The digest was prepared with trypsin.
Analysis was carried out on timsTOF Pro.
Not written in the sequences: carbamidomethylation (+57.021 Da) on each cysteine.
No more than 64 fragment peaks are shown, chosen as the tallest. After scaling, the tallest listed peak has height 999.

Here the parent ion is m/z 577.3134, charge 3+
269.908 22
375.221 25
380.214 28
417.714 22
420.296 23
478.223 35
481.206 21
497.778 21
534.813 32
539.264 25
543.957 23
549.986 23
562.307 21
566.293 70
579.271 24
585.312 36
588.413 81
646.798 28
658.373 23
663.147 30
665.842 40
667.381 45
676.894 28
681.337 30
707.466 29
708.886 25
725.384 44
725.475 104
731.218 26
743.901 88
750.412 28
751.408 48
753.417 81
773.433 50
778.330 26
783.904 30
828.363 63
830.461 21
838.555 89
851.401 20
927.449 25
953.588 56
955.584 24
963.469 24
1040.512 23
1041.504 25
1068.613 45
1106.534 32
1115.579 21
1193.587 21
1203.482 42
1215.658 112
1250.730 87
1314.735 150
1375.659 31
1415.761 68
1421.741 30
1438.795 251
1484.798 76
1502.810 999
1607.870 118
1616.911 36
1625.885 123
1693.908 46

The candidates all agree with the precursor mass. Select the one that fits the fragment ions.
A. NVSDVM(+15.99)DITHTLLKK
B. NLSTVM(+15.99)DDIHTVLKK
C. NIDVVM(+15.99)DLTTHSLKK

Choose B, NLSTVM(+15.99)DDIHTVLKK.

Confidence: 99%
Peak labels:
m/z 1502.810: y13
m/z 1314.735: y11
m/z 1215.658: y10
m/z 725.475: y6
m/z 838.555: y7
m/z 1250.730: y11-CH4SO
m/z 588.413: y5
m/z 1484.798: y13-H2O
m/z 1415.761: y12
m/z 953.588: y8
m/z 1068.613: y9
m/z 534.813: y9++
m/z 783.904: b14-NH3++
m/z 707.466: y6-H2O
m/z 481.206: internal-DDIH